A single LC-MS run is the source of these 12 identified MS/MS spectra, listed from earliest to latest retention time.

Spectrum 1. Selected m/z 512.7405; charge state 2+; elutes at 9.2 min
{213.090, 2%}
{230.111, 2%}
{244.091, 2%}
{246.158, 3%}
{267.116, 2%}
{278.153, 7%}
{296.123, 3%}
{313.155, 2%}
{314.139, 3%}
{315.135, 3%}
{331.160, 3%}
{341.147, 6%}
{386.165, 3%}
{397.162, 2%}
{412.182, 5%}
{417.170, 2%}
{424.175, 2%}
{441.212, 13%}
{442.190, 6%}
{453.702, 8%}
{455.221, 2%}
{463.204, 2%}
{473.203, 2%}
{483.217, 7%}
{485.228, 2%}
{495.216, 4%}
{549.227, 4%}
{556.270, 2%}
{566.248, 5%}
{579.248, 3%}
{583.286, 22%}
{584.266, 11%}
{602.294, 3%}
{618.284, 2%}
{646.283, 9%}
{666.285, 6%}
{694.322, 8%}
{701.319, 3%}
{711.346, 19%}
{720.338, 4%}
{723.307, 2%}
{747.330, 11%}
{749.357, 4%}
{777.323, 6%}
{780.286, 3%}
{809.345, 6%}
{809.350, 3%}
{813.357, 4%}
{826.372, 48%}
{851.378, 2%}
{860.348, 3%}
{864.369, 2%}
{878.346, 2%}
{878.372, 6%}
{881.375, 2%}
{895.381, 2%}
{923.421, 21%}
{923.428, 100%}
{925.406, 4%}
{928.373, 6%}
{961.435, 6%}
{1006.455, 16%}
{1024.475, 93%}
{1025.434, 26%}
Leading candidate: TPDQAAYMK
Reliability: confident
Competing matches: -
Elemental formula: C44H69N11O15S; Calculated monoisotopic mass: 1023.4695 Da; Residues the ladder does not order: none
Ions assigned: int(DQ) 244.09, y2 278.15, b3-H2O 296.12, b3 314.14, int(PDQ) 341.15, int(DQAA) 386.17, int(PDQA) 412.18, b4-H2O 424.18, y3 441.21, b4 442.19, y8-NH3++ 453.70, int(PDQAA) 483.22, b5-H2O 495.22, a6 556.27, b6-H2O 566.25, y5 583.29, b6 584.27, int(PDQAAY) 646.28, y6-NH3 694.32, y6 711.35, b7 747.33, y7-NH3 809.35, y7 826.37, b8-H2O 860.35, b8 878.37, y8 923.43, precursor 1024.48

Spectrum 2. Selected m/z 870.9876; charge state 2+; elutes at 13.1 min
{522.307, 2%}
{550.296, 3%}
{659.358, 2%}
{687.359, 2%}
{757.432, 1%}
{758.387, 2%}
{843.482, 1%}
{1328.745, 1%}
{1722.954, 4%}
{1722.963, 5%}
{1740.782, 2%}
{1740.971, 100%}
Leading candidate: EVLAHHAIPAGANLTVK
Reliability: probable
Competing matches: -
Elemental formula: C78H129N23O22; Calculated monoisotopic mass: 1739.9683 Da; Residues the ladder does not order: E1-A4, I8-K17
Ions assigned: a5 522.31, b5 550.30, a6 659.36, b6 687.36, b7 758.39, y13 1328.75, precursor 1740.97

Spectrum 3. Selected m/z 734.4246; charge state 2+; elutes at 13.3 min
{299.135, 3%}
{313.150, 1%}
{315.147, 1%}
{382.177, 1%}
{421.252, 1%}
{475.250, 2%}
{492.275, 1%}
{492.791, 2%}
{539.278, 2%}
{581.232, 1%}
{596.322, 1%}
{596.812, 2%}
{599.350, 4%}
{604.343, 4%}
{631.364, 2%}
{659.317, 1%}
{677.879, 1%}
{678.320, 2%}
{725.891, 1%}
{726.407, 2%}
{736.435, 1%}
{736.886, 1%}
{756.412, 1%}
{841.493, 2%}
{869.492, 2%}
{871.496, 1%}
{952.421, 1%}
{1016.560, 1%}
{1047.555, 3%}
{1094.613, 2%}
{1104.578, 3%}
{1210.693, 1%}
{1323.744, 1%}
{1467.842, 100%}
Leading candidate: LFQNRPLPQNIK
Reliability: probable
Competing matches: -
Elemental formula: C67H110N20O17; Calculated monoisotopic mass: 1466.8358 Da; Residues the ladder does not order: Q3-P6, P8-Q9, N10-K12
Ions assigned: b10-NH3++ 596.32, y5 599.35, y10++ 604.34, y11++ 677.88, b6 756.41, b7 869.49, b9 1094.61, precursor 1467.84

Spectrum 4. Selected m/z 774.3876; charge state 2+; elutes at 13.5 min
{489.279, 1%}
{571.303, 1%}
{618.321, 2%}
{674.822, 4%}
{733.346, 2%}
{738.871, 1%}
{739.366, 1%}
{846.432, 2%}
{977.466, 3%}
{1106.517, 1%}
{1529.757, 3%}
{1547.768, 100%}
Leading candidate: AKLEEMLDEAKDR
Reliability: probable
Competing matches: -
Elemental formula: C64H110N18O24S; Calculated monoisotopic mass: 1546.7661 Da; Residues the ladder does not order: L3-E4, A10-R13
Ions assigned: y4 489.28, b5 571.30, y5 618.32, y11++ 674.82, y6 733.35, y12++ 738.87, y12++ M+1 739.37, y7 846.43, y8 977.47, y9 1106.52, precursor 1547.77

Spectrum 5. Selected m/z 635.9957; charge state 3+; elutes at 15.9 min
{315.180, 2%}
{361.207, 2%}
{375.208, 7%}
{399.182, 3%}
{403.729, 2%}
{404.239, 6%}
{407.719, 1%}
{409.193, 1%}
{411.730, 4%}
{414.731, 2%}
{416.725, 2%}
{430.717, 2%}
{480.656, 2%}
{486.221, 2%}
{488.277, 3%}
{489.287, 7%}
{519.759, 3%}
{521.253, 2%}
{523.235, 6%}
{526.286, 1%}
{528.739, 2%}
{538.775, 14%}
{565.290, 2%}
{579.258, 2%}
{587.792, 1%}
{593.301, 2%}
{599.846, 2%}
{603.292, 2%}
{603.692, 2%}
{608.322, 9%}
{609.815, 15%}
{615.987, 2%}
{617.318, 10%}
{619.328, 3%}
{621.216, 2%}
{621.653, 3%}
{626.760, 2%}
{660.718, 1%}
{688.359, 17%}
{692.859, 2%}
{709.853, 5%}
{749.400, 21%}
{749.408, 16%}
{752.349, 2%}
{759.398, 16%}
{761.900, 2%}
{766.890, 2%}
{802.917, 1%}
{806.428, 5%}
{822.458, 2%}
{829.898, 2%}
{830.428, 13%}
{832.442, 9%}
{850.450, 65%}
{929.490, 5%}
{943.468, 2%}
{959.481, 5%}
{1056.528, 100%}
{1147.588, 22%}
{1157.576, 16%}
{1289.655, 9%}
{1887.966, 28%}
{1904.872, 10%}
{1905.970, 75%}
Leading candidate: HRDNILTPEAAAELAER
Reliability: confident
Competing matches: -
Elemental formula: C80H132N26O28; Calculated monoisotopic mass: 1904.9704 Da; Residues the ladder does not order: H1-D3, L14-R17
Ions assigned: b6++ 375.21, b3 409.19, b7-H2O++ 416.73, y4 488.28, y10-H2O++ 519.76, b4 523.24, b9++ 538.78, b10-H2O++ 565.29, b11++ 609.82, y5 617.32, y6 688.36, b13++ 709.85, y14++ 749.40, b6 749.41, y7 759.40, a7 822.46, y8 830.43, b7-H2O 832.44, b7 850.45, b8-H2O 929.49, y9 959.48, y10 1056.53, b10 1147.59, y11 1157.58, b12 1289.66, precursor 1905.97

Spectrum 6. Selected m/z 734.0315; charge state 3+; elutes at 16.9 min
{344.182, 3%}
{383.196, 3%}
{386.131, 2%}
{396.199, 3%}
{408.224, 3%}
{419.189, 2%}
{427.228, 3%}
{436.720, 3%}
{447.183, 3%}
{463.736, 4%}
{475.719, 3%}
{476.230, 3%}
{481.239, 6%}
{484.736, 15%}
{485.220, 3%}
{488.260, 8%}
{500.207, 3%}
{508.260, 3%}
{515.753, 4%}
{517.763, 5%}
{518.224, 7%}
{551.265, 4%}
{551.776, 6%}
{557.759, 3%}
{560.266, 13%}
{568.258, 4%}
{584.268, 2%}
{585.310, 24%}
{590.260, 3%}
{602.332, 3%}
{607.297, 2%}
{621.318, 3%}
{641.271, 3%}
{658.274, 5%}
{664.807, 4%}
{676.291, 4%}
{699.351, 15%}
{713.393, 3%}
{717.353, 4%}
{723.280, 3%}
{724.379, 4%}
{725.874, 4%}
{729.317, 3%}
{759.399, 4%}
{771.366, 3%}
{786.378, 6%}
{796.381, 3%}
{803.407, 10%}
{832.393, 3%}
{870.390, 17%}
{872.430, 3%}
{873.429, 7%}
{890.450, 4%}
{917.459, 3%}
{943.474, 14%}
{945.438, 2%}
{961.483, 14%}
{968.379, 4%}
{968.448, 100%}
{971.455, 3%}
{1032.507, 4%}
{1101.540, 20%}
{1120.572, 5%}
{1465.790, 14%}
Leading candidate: AMLKPDFSAASLPGDNPGANAR
Reliability: probable
Competing matches: -
Elemental formula: C94H150N28O31S; Calculated monoisotopic mass: 2199.0743 Da; Residues the ladder does not order: A1-F7, S11-L12, P13-D15, G18-R22
Ions assigned: b8-H2O++ 436.72, int(PDFS) 447.18, y10-H2O++ 475.72, b9++ 481.24, y10++ 484.74, y5 488.26, int(PDFSA) 518.22, b11-H2O++ 551.27, b11-NH3++ 551.78, y6 585.31, y7 699.35, b7-NH3 786.38, y8-H2O 796.38, b7 803.41, y18-NH3++ 870.39, b8-H2O 872.43, b8-NH3 873.43, b8 890.45, b9-H2O 943.47, b9 961.48, y10 968.45, b10 1032.51, b11-H2O 1101.54

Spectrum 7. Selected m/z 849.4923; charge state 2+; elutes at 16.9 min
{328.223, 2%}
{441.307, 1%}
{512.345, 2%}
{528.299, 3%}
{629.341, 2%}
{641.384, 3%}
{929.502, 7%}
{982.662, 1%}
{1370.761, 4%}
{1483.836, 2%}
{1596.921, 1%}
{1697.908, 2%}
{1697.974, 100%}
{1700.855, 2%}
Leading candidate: TLIIAEKPSVATDLAR
Reliability: probable
Competing matches: -
Elemental formula: C75H132N20O24; Calculated monoisotopic mass: 1696.9723 Da; Residues the ladder does not order: P8-R16
Ions assigned: b3 328.22, b4 441.31, b5 512.35, y12++ 629.34, b6 641.38, y9 929.50, y13 1370.76, y14 1483.84, y15 1596.92, precursor 1697.97

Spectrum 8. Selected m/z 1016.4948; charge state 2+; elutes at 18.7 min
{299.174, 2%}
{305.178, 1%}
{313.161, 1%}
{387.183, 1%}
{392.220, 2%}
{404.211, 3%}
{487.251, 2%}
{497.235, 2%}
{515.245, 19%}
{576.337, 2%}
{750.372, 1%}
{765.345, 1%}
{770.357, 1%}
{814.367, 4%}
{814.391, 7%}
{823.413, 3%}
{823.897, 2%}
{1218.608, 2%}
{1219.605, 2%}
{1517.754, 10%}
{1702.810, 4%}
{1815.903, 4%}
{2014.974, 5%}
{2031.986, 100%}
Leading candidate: SELGQPTTPEMVDAALSTGK
Reliability: probable
Competing matches: -
Elemental formula: C85H142N22O33S; Calculated monoisotopic mass: 2030.9830 Da; Residues the ladder does not order: S1-E2, P6-T8, P9-A14, A15-L16, T18-K20
Ions assigned: y3 305.18, b4 387.18, y4 392.22, a5 487.25, b5-H2O 497.24, b5 515.25, y6 576.34, y15-H2O++ 750.37, b8 814.39, y16++ 823.41, y12 1218.61, y12 M+1 1219.61, y15 1517.75, y17 1702.81, y18 1815.90, precursor 2031.99

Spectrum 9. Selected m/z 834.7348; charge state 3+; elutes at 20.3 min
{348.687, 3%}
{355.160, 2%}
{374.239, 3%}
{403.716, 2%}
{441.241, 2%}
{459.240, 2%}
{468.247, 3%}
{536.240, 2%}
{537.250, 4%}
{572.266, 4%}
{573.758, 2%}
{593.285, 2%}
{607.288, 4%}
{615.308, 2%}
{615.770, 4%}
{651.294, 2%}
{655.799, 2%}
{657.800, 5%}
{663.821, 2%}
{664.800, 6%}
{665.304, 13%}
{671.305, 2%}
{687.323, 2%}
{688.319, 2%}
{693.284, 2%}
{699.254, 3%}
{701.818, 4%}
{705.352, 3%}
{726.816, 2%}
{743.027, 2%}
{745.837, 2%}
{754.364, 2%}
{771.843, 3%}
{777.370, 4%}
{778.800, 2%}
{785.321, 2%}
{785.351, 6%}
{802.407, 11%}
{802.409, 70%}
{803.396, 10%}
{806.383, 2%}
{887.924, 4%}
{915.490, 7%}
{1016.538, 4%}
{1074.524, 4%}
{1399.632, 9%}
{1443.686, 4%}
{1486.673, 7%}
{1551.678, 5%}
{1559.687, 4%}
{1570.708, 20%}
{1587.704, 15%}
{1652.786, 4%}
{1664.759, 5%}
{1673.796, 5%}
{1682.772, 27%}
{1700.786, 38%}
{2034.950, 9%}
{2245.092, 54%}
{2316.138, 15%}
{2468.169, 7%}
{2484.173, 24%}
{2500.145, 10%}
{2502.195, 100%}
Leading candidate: GEAPLFNSHM(ox)LDASTLPMAENLK
Reliability: confident
Competing matches: -
Elemental formula: C108H172N28O36S2; Calculated monoisotopic mass: 2501.1930 Da; Residues the ladder does not order: G1-E2, N7-L11, M18-E20, N21-K23
Ions assigned: b4 355.16, y3 374.24, b5 468.25, b11++ 607.29, b6 615.31, b12-H2O++ 655.80, b12++ 664.80, y6 705.35, b15-H2O++ 785.35, y7 802.41, y8 915.49, y9 1016.54, y19++ 1074.52, b13 1399.63, b14 1486.67, b15-NH3 1570.71, b15 1587.70, b16-H2O 1682.77, b16 1700.79, y18 2034.95, y20 2245.09, y21 2316.14, precursor 2502.20

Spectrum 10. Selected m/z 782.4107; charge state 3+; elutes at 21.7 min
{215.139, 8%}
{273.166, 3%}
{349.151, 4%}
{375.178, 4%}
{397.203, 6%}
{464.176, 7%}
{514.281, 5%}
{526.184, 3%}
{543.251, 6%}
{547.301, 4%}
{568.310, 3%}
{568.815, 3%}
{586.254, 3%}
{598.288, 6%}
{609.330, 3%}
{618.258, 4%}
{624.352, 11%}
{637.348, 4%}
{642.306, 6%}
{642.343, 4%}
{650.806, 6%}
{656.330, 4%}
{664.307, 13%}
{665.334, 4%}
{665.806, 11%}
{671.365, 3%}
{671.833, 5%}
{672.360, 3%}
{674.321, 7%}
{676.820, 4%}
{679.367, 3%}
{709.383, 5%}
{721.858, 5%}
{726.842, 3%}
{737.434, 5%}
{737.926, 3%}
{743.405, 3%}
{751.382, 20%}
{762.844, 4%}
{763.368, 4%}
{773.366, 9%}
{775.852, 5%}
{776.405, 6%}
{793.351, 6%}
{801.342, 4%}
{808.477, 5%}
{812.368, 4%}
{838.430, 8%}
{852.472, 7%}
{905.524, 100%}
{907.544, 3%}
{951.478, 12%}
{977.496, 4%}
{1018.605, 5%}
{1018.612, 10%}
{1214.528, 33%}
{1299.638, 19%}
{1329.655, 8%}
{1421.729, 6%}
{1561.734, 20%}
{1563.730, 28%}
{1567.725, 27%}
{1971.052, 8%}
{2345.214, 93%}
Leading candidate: MDKPDVDAVENILPAIALHQR
Reliability: probable
Competing matches: -
Elemental formula: C102H169N29O32S; Calculated monoisotopic mass: 2344.2209 Da; Residues the ladder does not order: M1-K3, P4-D7, A8-N11, A17-R21
Ions assigned: y5 624.35, b12++ 664.31, y6 737.43, precursor-H2O+++ 776.41, b7 801.34, y7 808.48, y8 905.52, y9 1018.61, b11 1214.53, y18 1971.05, precursor 2345.21

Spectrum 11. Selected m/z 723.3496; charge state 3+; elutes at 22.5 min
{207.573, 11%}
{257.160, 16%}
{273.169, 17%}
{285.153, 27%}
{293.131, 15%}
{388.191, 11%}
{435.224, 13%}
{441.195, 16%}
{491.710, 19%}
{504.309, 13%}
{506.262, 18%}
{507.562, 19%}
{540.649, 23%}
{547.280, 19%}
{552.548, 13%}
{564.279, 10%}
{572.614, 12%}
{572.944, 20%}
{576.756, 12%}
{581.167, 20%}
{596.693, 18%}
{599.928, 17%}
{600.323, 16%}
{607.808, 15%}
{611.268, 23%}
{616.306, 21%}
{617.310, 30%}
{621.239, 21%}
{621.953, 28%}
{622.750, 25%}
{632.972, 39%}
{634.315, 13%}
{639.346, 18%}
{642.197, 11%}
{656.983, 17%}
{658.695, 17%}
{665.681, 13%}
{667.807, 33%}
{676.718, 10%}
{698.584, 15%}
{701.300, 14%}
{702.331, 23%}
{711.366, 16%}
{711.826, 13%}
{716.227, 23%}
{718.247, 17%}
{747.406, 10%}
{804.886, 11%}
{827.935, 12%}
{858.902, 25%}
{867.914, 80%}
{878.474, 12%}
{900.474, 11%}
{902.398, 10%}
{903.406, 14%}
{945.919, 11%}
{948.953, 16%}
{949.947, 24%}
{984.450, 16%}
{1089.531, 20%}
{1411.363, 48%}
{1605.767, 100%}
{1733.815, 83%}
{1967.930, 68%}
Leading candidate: SLAYQALSIFGDHSDVMSAR
Reliability: probable
Competing matches: -
Elemental formula: C94H146N26O31S; Calculated monoisotopic mass: 2167.0368 Da; Residues the ladder does not order: S1-L2, Q5-A6, F10-D12, H13-D15, V16-R20
Ions assigned: b4 435.22, y11++ 611.27, b6-H2O 616.31, y17+++ 632.97, b6 634.32, y12++ 667.81, y13-H2O++ 702.33, b7 747.41, y16-NH3++ 858.90, y8 902.40, y17++ 948.95, y18++ 984.45, b15 1605.77, y16 1733.82, y18 1967.93

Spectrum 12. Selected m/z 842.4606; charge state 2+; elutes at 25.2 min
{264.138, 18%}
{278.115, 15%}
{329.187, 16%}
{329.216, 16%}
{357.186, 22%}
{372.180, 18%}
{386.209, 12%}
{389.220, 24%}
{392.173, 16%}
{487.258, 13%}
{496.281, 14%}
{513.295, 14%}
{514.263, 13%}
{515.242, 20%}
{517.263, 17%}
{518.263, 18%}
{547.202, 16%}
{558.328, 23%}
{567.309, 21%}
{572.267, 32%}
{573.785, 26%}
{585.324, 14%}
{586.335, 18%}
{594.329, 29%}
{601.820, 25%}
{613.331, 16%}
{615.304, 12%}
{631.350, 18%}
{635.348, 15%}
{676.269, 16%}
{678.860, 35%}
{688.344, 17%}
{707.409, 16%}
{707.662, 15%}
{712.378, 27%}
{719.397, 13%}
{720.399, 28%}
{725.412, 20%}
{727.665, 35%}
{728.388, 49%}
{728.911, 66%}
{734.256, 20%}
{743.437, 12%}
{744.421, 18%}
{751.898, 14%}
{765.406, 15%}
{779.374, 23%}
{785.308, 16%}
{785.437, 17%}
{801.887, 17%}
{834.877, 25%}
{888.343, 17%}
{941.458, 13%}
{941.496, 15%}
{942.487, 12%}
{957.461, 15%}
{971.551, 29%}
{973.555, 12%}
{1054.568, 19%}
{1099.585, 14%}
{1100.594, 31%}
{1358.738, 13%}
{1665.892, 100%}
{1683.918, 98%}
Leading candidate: DLVGTVQEVLLEGPSK
Reliability: probable
Competing matches: -
Elemental formula: C74H126N18O26; Calculated monoisotopic mass: 1682.9091 Da; Residues the ladder does not order: D1-V3, G4-V6, E8-V9, E12-K16
Ions assigned: y5 517.26, b6-H2O 567.31, b6 585.32, y6-NH3 613.33, y13++ 678.86, y14-H2O++ 719.40, y7-H2O 725.41, y7 743.44, b9 941.50, y9 971.55, b10 1054.57, y10 1099.59, precursor 1683.92

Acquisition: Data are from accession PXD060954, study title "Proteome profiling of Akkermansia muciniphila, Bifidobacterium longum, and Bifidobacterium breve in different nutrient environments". The sample is from Akkermansia muciniphila ATCC BAA-835. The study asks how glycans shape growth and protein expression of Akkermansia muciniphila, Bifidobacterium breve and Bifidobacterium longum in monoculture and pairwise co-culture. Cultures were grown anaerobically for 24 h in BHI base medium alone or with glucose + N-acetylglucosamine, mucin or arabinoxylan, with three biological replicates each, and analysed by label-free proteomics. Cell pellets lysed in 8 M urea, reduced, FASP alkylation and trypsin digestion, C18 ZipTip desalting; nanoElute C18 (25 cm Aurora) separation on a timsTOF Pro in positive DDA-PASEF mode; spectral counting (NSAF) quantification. Conditions of this sample: strain: ATCC BAA-835; treatment: monoculture; medium: BHI base medium; material: cell pellet; time: 24 h. Digestion was done with trypsin. The instrument was timsTOF Pro.